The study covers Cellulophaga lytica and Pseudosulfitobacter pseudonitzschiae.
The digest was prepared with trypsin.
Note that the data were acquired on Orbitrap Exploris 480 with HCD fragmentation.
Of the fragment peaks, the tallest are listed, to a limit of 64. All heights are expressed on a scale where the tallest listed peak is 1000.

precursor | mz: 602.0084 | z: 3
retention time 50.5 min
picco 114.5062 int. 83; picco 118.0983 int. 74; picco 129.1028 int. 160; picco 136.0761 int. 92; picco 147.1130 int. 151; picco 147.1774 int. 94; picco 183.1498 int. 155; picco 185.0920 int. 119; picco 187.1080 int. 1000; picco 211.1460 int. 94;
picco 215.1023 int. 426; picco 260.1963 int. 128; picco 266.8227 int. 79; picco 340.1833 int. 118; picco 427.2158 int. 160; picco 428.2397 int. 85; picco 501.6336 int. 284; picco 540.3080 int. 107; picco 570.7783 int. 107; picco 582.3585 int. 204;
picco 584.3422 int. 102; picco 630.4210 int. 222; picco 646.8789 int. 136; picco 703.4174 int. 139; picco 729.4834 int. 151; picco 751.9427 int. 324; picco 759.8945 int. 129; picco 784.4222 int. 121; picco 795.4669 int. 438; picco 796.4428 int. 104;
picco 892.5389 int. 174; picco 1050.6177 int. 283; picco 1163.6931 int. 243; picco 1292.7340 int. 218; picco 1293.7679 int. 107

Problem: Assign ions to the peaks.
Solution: 187.1080: a2; 795.4669: y14++; 215.1023: b2; 751.9427: y13++; 501.6336: y13+++; 1050.6177: y9; 1163.6931: y10; 630.4210: y5; 1292.7340: y11; 582.3585: y10++; 892.5389: y7; 129.1028: y1-H2O; 427.2158: SPIE internal; 147.1130: y1; 729.4834: y6; 703.4174: y12++; 646.8789: y11++; 260.1963: y2; 185.0920: SP internal; 340.1833: PIE internal; 136.0761: Y immonium

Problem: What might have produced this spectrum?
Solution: DVSPIELSAYVLKELK
Reliability: firm, 99%
Close rivals: none found